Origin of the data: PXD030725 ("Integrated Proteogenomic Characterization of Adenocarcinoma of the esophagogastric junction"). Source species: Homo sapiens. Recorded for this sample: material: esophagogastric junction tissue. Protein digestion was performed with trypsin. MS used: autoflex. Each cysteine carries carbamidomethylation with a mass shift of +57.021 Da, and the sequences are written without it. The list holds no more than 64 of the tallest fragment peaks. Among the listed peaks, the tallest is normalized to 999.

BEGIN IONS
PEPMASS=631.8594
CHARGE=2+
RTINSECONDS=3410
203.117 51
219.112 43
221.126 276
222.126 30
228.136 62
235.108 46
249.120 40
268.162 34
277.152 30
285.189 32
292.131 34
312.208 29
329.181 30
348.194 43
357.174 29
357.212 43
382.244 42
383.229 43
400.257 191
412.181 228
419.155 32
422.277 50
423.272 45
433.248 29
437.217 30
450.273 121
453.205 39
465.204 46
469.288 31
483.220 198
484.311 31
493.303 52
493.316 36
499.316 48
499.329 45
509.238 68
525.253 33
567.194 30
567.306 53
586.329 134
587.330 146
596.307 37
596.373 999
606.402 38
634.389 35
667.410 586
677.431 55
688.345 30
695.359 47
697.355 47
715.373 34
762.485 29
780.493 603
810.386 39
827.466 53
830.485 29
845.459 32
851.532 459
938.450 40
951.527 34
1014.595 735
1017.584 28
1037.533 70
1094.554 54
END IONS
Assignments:
y4: 400.257
y5 +V: 499.329
y6 +P: 596.373
y7 +A: 667.410
y8 +L: 780.493
y9 +A: 851.532
y10 +Y: 1014.595
b2 +TF: 249.120
b3 +Y: 412.181
b4 +A: 483.220
b5 +L: 596.307
y4-H2O: 382.244
y4-NH3: 383.229
y8-H2O: 762.485
b4-H2O: 465.204
b8-H2O: 845.459
a2: 221.126
int YA: 235.108
int APV: 268.162
ID: TFYALAPVAT(-h2o)VK (fairly high)
Modified residues: dehydration on T10 | Formula: C62H95N13O15 | Calculated mass: 1261.7071 Da | Explained intensity: 69% | Backbone bonds with an ion: 7 of 11 | Protein: Gastric triacylglycerol lipase (LIPF, P07098) | Location: 194-205 | Observed mass: 1261.704 Da | Stretches of unproven order: T1-F2, A9-K12